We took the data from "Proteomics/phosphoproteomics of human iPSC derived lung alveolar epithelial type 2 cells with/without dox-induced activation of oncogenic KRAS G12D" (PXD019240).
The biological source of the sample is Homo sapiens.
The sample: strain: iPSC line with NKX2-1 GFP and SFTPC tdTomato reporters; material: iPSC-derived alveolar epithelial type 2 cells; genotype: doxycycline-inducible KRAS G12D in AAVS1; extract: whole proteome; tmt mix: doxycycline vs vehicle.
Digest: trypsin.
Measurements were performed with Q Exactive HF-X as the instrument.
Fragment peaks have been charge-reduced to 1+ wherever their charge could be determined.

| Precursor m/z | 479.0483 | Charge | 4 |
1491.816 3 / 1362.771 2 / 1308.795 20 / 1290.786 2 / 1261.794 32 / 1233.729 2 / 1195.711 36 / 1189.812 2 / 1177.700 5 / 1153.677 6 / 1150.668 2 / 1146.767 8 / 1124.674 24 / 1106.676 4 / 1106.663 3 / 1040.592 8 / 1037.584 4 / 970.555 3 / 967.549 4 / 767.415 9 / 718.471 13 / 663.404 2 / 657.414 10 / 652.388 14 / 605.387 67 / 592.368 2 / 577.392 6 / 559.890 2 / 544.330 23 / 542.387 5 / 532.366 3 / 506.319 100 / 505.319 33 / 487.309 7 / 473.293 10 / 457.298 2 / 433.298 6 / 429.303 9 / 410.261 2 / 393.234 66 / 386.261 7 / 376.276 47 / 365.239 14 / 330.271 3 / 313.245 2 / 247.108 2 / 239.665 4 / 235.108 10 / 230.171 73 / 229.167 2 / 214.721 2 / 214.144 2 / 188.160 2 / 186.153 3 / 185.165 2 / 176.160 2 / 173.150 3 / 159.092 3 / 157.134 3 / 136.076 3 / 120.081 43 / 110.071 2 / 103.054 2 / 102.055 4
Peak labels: 102.055 imm. E | 120.081 imm. F | 136.076 imm. Y | 230.171 tag ion | 365.239 a(1) | 376.276 y(1) | 393.234 b(1) | 429.303 AK(tmt) internal | 473.293 K(tmt)D internal | 487.309 y(2)-18 | 505.319 y(2) | 506.319 b(2) | 542.387 LAK(tmt) internal | 544.330 AK(tmt)D internal | 577.392 a(3) | 605.387 b(3) | 652.388 y(3) | 657.414 LAK(tmt)D internal | 718.471 b(4) | 767.415 y(4) | 1106.663 y(5)-18 | 1124.674 y(5) | 1146.767 b(6) | 1177.700 y(6)-18 | 1195.711 y(6) | 1261.794 b(7) | 1290.786 y(7)-18 | 1308.795 y(7)
Peptide matches: {"(tmt)-YIVLAK(tmt)DFEK(tmt)": "99%"}
Modified residues: a TMT 6/10/11-plex tag on the N-terminus, a TMT 6/10/11-plex tag on K6 and a TMT 6/10/11-plex tag on K10
Intensity explained: 86%
Bonds covered: 9 of 9
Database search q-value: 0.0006
Protein match: 26S proteasome regulatory subunit 6B (PSMC4, P43686)
Location: 392-401
Protein's organism: Homo sapiens